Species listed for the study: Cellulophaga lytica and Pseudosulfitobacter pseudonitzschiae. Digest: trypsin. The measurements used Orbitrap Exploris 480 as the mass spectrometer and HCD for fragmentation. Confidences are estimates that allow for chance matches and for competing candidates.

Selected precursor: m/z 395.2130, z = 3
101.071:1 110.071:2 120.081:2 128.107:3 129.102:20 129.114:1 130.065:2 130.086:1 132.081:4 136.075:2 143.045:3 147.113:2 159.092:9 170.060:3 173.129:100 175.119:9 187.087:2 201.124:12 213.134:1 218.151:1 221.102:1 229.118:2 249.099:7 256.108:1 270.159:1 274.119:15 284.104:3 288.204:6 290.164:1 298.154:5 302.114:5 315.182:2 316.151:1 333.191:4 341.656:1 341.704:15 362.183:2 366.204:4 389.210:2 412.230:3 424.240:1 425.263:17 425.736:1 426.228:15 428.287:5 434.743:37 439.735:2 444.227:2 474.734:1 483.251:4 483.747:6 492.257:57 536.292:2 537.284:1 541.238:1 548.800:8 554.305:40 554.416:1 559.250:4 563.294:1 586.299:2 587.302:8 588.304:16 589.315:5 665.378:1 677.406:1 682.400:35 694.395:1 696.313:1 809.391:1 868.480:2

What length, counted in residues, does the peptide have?
The peptide is 9 residues long.

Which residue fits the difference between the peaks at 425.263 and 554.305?
Gap of 129.042 observed, consistent with residue mass 129.043 for glutamate (E).

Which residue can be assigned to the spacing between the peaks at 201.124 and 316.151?
Spacing 115.027 -> aspartate (D), residue mass 115.027.

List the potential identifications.
#1 SLDWKEHIR: very strong

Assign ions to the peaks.
110.071 is imm(H) | 129.114 is imm(R) | 159.092 is imm(W) | 173.129 is a2 | 175.119 is y1 | 201.124 is b2 | 213.134 is y3^2 | 229.118 is int. LD | 274.119 is int. DW-CO | 288.204 is y2 | 290.164 is y6^3 | 302.114 is int. DW | 315.182 is int. WK | 316.151 is b3 | 333.191 is y5-NH3^2 | 341.704 is y5^2 | 366.204 is y8^3 | 389.210 is parent-H2O^3 | 425.263 is y3 | 425.736 is y6-H2O^2 | 426.228 is y6-NH3^2 | 434.743 is y6^2 | 444.227 is int. WKE | 483.251 is y7-H2O^2 | 483.747 is y7-NH3^2 | 492.257 is y7^2 | 536.292 is y4-H2O | 537.284 is y4-NH3 | 548.800 is y8^2 | 554.305 is y4 | 559.250 is int. DWKE | 665.378 is y5-NH3 | 682.400 is y5 | 868.480 is y6